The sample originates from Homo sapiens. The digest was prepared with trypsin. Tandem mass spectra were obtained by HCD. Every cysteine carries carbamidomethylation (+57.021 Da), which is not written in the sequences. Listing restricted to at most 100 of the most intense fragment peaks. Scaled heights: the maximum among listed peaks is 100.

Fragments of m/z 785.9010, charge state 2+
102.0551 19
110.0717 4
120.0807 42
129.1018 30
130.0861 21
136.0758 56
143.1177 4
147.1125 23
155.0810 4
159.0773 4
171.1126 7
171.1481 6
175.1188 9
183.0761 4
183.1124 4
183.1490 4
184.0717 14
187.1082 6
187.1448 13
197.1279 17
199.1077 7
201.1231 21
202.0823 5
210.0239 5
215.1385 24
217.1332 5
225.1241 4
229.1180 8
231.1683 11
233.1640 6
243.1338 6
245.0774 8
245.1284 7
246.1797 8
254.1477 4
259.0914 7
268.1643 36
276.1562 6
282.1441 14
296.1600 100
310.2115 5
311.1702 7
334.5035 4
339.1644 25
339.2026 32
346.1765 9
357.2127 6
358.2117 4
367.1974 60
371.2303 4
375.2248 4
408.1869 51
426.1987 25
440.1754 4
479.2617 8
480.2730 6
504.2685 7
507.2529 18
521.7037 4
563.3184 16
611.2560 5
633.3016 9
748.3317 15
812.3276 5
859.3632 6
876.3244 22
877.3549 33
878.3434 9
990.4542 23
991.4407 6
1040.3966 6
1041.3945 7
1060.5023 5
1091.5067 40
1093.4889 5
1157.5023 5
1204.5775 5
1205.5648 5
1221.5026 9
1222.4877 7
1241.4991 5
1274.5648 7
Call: (pyro)-QLAALTLEDEEEVK
Estimated confidence: 90%
Formula: C68H111N15O27
Precursor error: +6.4 ppm
Explained intensity: 43%
Backbone bonds with an ion: 11 of 13
Protein match: 1-phosphatidylinositol 4,5-bisphosphate phosphodiesterase beta-1 (PLCB1, Q9NQ66)
Location: 826-839
Neutral mass: 1569.787 Da
Residues the ladder does not order: Q1-L2, L7-E8
Annotated peaks:
| m/z | ion |
|---|---|
| 147.1125 | y1 +K |
| 246.1797 | y2 +V |
| 375.2248 | y3 +E |
| 504.2685 | y4 +E |
| 633.3016 | y5 +E |
| 748.3317 | y6 +D |
| 990.4542 | y8 +LE |
| 1091.5067 | y9 +T |
| 1204.5775 | y10 +L |
| 225.1241 | b2 +(pyro)-QL |
| 296.1600 | b3 +A |
| 367.1974 | b4 +A |
| 480.2730 | b5 +L |
| 129.1018 | y1-H2O |
| 130.0861 | y1-NH3 |
| 357.2127 | y3-H2O |
| 859.3632 | y7-H2O |
| 563.3184 | b6-H2O |
| 197.1279 | a2 |
| 268.1643 | a3 |
| 339.2026 | a4 |
| 102.0551 | immonium E |